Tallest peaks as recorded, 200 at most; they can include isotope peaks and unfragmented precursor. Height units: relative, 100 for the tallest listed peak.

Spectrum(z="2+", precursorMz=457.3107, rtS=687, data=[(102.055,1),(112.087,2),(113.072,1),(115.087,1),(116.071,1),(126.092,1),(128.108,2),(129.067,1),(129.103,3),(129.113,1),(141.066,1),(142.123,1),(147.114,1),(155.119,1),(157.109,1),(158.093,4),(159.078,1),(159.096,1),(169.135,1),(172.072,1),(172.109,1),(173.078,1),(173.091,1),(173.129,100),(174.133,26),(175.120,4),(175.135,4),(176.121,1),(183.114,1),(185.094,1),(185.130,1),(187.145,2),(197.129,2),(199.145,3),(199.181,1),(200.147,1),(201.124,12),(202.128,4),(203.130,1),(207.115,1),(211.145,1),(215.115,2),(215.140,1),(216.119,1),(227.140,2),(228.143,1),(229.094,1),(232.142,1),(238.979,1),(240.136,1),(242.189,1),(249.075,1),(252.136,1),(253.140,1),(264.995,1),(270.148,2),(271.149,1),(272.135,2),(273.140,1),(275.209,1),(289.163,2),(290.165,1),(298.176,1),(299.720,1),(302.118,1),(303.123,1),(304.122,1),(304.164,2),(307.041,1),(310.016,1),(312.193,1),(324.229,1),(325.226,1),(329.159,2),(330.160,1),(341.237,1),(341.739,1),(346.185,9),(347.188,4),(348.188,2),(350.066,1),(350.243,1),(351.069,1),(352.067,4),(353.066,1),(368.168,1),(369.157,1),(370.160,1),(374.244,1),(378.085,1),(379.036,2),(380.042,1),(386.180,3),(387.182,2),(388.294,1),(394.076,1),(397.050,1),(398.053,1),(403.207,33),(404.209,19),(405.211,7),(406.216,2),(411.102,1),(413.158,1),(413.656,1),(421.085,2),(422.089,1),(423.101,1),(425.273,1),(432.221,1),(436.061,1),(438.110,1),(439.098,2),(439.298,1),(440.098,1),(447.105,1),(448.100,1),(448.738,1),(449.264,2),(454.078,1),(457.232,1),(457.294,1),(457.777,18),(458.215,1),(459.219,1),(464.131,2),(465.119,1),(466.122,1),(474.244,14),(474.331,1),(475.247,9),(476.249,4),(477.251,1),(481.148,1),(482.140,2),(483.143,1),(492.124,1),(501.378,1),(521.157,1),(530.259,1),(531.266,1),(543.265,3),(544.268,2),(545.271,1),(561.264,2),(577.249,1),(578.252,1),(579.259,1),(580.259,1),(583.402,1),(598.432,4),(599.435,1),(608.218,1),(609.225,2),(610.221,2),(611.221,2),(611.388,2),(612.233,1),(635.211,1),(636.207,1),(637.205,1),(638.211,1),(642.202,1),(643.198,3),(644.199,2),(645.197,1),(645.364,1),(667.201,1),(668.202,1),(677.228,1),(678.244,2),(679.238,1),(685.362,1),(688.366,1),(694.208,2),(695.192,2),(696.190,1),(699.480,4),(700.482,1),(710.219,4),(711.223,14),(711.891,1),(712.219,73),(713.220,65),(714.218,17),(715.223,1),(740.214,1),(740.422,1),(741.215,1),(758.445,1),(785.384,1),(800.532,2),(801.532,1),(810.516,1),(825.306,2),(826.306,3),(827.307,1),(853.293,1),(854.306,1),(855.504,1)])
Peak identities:
147.114: y1 +K
275.209: y2 +K
388.294: y3 +I
501.378: y4 +L
598.432: y5 +P
299.720: y5++
699.480: y6 +T
350.243: y6++
800.532: y7 +T
215.140: b2 +LT
129.103: y1-H2O
341.237: y6-H2O++
197.129: b2-H2O
298.176: b3-H2O
187.145: a2
341.739: y6-H2O++ isotope
599.435: y5 isotope
700.482: y6 isotope
801.532: y7 isotope
What it could be:
  LTTPLIKK [90%]
PTMs: none
Molecular formula: C43H80N10O11
Error: +6.6 ppm
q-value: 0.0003
Protein match: NADH-quinone oxidoreductase subunit G 2 (DEACI_0614, A0A8S0VWC8)
Residues: 279-286
Organism: Acididesulfobacillus acetoxydans
Neutral mass: 912.607 Da

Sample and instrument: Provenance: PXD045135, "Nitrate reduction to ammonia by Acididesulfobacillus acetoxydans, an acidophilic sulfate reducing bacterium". Sample organism: Acididesulfobacillus acetoxydans. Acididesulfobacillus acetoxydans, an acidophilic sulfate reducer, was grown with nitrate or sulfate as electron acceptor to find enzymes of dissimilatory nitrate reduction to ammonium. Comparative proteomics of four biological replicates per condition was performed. Conditions of this sample: strain: DSM 29876; material: cells; medium: anoxic basal medium with glycerol and yeast extract; time: mid-exponential phase; treatment: sulfate as electron acceptor (20 mM sulfate). The proteins underwent trypsin digestion. Fragmentation was carried out by HCD, with Orbitrap Exploris 480 as the instrument.